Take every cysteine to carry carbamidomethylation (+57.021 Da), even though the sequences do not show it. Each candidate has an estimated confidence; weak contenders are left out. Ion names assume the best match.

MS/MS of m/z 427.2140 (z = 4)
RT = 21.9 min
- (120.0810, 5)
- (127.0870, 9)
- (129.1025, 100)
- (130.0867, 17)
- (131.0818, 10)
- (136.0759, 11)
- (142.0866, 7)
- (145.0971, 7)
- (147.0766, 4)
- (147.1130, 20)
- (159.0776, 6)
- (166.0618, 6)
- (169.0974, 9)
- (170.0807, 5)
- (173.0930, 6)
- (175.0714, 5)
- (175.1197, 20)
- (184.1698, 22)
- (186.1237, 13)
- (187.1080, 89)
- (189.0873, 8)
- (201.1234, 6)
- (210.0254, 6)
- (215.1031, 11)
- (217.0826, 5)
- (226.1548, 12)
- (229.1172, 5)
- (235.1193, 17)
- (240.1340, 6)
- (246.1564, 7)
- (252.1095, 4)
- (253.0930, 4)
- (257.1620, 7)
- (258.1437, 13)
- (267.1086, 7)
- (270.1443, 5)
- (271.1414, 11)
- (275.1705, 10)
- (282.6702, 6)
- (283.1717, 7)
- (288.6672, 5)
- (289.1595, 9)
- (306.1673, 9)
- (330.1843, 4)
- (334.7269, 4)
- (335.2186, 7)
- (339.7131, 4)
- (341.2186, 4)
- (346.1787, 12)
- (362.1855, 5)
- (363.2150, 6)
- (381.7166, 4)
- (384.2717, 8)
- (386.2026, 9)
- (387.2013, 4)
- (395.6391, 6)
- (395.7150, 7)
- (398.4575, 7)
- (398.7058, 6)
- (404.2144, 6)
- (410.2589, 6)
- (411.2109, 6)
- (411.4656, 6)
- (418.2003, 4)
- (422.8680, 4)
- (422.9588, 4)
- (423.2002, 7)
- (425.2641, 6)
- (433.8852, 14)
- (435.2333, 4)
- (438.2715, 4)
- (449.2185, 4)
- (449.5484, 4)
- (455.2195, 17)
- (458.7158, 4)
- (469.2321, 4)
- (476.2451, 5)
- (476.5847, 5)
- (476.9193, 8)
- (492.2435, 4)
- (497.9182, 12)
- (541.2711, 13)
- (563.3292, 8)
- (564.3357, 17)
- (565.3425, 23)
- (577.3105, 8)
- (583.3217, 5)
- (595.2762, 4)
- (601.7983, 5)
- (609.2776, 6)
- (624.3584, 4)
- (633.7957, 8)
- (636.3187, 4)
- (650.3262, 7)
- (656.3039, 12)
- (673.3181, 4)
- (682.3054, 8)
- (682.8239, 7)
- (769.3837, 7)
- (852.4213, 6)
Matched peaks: y1-H2O = 129.10; a2 = 187.11; y1 = 147.11; y1-NH3 = 130.09; y11(3+) = 455.22; y4 = 541.27; y2-NH3 = 258.14; y12(3+) = 497.92; b6(2+) = 346.18; y5 = 656.30; y4(2+) = 271.14; b2 = 215.10; y2 = 275.17; b5(2+) = 289.16; y3-H2O = 386.20; b5 = 577.31; y10(2+) = 633.80; y6 = 769.38; y13(4+) = 398.46; b7(2+) = 395.72; y2-H2O = 257.16; y7-CH4SO = 852.42; internal KPH = 363.22; y13(4+) iso1 = 398.71; y3 = 404.21; y10-CH4SO(2+) = 601.80; y11-H2O(2+) = 673.32; b7-NH3(2+) = 387.20; y7(2+) = 458.72; y10(3+) = 422.87; b8(2+) = 469.23; precursor-NH3(4+) = 422.96
ID: DVKPHNVM[+15.9949]IDHEQK
Probability: 0.99
Molecular formula: C72H116N22O24S
From protein: non-specific serine/threonine protein kinase (Esi_0174_0014, D8LGL7)
Location: 151-164

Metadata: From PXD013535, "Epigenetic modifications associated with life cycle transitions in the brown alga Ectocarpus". Sample from Ectocarpus siliculosus. Sample details: strain: Ec32; material: histones from isolated nuclei; extract: acid-extracted histones, SDS-PAGE gel band, protease digest. Proteolytic enzyme: trypsin. Measured on Q Exactive HF-X (HCD).